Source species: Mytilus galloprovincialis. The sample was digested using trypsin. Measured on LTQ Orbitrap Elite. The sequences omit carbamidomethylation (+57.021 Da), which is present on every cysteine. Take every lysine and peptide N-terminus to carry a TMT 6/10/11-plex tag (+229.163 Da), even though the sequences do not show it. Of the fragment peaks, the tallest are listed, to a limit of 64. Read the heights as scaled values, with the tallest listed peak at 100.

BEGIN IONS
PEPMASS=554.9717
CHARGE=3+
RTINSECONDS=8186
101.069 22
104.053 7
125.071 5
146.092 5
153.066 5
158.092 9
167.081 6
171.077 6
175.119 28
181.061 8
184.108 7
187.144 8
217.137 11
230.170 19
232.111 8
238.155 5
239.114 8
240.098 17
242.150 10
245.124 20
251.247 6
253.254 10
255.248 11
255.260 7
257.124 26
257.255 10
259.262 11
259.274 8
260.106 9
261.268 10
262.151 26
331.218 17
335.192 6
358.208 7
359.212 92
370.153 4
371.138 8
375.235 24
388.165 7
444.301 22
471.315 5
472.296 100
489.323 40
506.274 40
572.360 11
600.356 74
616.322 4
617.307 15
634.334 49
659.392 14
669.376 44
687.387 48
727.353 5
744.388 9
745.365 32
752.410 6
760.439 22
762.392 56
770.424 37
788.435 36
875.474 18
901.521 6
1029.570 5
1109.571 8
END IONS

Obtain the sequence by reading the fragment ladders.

Precursor neutral mass is 1661.893 Da (m/z 554.9717, charge state 3+).

y series, C-terminal residue first, counted from water plus a proton (19.018):
y1 175.119: +156.101 = R
y2 262.151: +87.032 = S
y3 375.235: +113.084 = L/I
y4 506.274: +131.039 = M
y5 634.334: +128.060 = Q
y6 762.392: +128.058 = Q
y7 875.474: +113.082 = L/I
Whole peptide (MH+) minus the last y ion: 787.43 = a stretch of undetermined residues

Take a proton (1.007) as the start and read the b series from the N-terminus:
b1 359.212: +358.205 = E with the terminal +229.16
b2 472.296: +113.084 = L/I
b3 600.356: +128.060 = Q
b4 687.387: +87.031 = S
b5 788.435: +101.048 = T
b6 901.521: +113.086 = L/I
b7 1029.570: +128.049 = Q

For the matched peptide, EIQSTLQQMISR, the calculated mass is 1661.897 Da. The steps do not tell L from I, so the letters chosen there are not shown by the ladders.

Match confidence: 0.99
Explained peaks: [(175.12, "y1"), (262.15, "y2"), (375.24, "y3"), (506.27, "y4"), (634.33, "y5"), (762.39, "y6"), (875.47, "y7"), (359.21, "b1"), (472.30, "b2"), (600.36, "b3"), (687.39, "b4"), (788.44, "b5"), (901.52, "b6"), (1029.57, "b7"), (158.09, "y1-NH3"), (245.12, "y2-NH3"), (358.21, "y3-NH3"), (616.32, "y5-H2O"), (617.31, "y5-NH3"), (744.39, "y6-H2O"), (745.37, "y6-NH3"), (669.38, "b4-H2O"), (770.42, "b5-H2O"), (331.22, "a1"), (444.30, "a2"), (572.36, "a3"), (659.39, "a4"), (760.44, "a5"), (232.11, "internal-QM-CO"), (242.15, "internal-IQ"), (257.12, "internal-QQ"), (260.11, "internal-QM"), (388.17, "internal-QQM"), (104.05, "imm. M"), (230.17, "intact tag")]